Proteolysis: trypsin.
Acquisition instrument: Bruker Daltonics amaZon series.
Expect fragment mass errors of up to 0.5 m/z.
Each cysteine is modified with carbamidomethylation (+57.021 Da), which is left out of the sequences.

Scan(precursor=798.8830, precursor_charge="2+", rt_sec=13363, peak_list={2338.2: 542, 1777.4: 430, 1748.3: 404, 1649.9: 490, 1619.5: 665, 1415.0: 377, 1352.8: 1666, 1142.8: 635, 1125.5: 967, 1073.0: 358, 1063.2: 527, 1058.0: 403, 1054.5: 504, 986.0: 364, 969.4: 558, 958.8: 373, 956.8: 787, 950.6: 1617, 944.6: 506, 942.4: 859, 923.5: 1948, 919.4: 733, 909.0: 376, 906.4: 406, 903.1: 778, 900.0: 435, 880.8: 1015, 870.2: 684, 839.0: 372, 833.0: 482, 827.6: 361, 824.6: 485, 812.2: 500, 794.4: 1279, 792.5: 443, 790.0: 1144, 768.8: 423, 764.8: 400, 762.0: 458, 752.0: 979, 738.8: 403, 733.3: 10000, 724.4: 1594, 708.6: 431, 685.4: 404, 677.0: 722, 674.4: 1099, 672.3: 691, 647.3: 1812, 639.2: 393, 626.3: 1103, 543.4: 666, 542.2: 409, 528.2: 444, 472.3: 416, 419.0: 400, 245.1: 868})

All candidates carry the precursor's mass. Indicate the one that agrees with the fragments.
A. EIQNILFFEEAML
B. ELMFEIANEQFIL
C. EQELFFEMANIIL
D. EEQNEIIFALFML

C; EQELFFEMANIIL. Matches among the b and y ions: 0 for A, 2 for B, 11 for C and 0 for D.

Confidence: 99%
Matched peaks: {"245.1": "y2", "472.3": "y4", "543.4": "y5", "674.4": "y6", "950.6": "y8", "647.3": "b5", "794.4": "b6", "923.5": "b7", "1054.5": "b8", "1125.5": "b9", "1352.8": "b11", "733.3": "b12^2", "906.4": "b7-NH3", "790.0": "parent-H2O^2"}